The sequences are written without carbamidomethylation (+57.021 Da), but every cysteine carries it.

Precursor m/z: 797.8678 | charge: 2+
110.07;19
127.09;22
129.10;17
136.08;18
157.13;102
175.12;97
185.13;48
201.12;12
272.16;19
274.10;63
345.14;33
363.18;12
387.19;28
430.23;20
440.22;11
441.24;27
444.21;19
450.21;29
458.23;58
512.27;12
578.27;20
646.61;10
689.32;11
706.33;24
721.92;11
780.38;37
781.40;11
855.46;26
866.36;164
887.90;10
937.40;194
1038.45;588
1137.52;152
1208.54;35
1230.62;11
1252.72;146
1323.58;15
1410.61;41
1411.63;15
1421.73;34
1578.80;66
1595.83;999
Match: ALSDAVTACQQSGMR
Probability correct: 99%
PTMs: only the fixed ones
Chemical formula: C62H107N21O24S2
Error: -1.8 ppm
Matched intensity: 52%
Bond coverage: 12 of 14
Protein match: Formimidoylglutamase (hutG, A0A7H8UJ40)
Position in protein: 106-120
Taxon: Enterobacter cloacae
Order not fixed by the main ion series: A1-L2, G13-M14
Ion assignments:
m/z 157.13: a_2
m/z 175.12: y_1
m/z 185.13: b_2
m/z 201.12: internal LS
m/z 272.16: b_3
m/z 274.10: internal SDA
m/z 363.18: y_3
m/z 387.19: b_4
m/z 430.23: a_5
m/z 440.22: b_5-H2O
m/z 450.21: y_4
m/z 458.23: b_5
m/z 578.27: y_5
m/z 706.33: y_6
m/z 866.36: y_7
m/z 937.40: y_8
m/z 1038.45: y_9
m/z 1137.52: y_10
m/z 1323.58: y_12
m/z 1410.61: y_13

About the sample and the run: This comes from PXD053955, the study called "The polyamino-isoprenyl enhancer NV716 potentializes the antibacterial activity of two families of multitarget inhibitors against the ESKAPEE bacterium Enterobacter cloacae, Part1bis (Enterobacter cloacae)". This sample is of Enterobacter cloacae origin. The sample: strain: ATCC 23355; material: cell lysate; extract: streptavidin enrichment of click-labelled proteins. Proteolysis was carried out with trypsin. Instrument = Q Exactive Plus. Peaks come from MaxQuant's processed lists, in which most multiply charged fragments are given as 1+.